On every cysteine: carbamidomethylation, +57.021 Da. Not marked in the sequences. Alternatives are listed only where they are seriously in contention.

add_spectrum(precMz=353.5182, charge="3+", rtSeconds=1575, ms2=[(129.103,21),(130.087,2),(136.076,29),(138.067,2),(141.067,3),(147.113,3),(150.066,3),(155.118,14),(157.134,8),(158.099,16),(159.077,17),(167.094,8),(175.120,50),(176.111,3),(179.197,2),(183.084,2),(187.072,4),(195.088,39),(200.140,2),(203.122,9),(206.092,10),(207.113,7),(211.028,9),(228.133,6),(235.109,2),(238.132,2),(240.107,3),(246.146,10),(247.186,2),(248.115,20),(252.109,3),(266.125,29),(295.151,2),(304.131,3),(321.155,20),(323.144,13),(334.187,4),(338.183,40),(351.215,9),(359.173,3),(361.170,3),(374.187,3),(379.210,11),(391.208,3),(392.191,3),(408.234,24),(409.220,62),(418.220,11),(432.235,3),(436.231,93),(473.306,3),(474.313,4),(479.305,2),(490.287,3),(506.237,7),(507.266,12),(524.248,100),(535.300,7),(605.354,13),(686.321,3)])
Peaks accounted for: 175.120 [y1 +R], 338.183 [y2 +Y], 409.220 [y3 +A], 524.248 [y4 +D], 195.088 [b2 +HG], 266.125 [b3 +A], 379.210 [b4 +L], 436.231 [b5 +G], 535.300 [b6 +V], 321.155 [y2-NH3], 391.208 [y3-H2O], 392.191 [y3-NH3], 506.237 [y4-H2O], 248.115 [b3-H2O], 418.220 [b5-H2O], 167.094 [a2], 238.132 [a3], 351.215 [a4], 408.234 [a5], 159.077 [int(DA-CO)], 187.072 [int(DA)], 207.113 [int(AY-CO)], 235.109 [int(AY)], 136.076 [imm(Y)]
Possible sequences:
* HGALGVDAYR: 0.99
Calculated mass: 1057.5305 Da; Mass error: +2.1 ppm; Intensity explained: 74%; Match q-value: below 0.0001; Protein match: Glutamate--tRNA ligase 2 (gltX2, Q57CZ2); Residues: 245-254; Protein's organism: Brucella abortus; Observed mass: 1057.533 Da

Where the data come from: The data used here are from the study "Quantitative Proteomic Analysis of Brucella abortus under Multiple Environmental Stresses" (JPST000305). The sample derives from Brucella abortus. Experimental condition: strain: 104-M; material: cells. Digestion of the proteins employed trypsin. Recorded on Q Exactive.